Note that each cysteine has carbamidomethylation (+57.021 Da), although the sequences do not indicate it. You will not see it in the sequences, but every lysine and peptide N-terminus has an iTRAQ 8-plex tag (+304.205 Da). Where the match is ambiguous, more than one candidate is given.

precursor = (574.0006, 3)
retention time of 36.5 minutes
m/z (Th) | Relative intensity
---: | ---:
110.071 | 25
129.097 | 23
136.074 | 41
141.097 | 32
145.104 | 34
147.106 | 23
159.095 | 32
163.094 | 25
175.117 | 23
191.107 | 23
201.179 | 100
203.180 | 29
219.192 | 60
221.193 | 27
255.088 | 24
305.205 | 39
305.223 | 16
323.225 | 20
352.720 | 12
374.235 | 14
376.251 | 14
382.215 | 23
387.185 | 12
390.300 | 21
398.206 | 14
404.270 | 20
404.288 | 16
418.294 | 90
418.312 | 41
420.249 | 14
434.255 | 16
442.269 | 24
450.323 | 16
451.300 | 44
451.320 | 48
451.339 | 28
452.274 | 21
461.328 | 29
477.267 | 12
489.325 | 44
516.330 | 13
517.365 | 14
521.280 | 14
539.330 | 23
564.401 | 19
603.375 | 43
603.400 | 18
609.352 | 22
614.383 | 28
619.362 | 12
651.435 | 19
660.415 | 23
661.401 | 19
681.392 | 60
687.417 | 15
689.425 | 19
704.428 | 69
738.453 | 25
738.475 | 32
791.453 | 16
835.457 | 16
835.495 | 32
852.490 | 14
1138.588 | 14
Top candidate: LANTMFSSLK
Assignment confidence: high
Also possible: none found
PTMs: only the fixed ones
Formula: C63[13C]14H130N18[15N]2O21S
Calculated mass: 1718.9851 Da
Error: -3.0 ppm
Matched intensity: 24%
Bond coverage: 9 of 9
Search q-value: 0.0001
Observed mass: 1718.980 Da
Order not shown by the fragments: none
Fragment matches: a1 at 390.300, b1 at 418.294, y1 at 451.320, b2 at 489.325, y2 at 564.401, b3 at 603.375, y3 at 651.435, b4 at 704.428, y4 at 738.475, b5 at 835.457, b8-H2O at 1138.588

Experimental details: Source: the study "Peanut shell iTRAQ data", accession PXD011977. Sample organism: Arachis hypogaea. Sample details: run type: fraction series; material: shell; extract: high-pH reversed-phase peptide fraction; itraq channels: mixed treatment conditions. Digestion was done with trypsin. MS/MS acquired on TripleTOF 5600.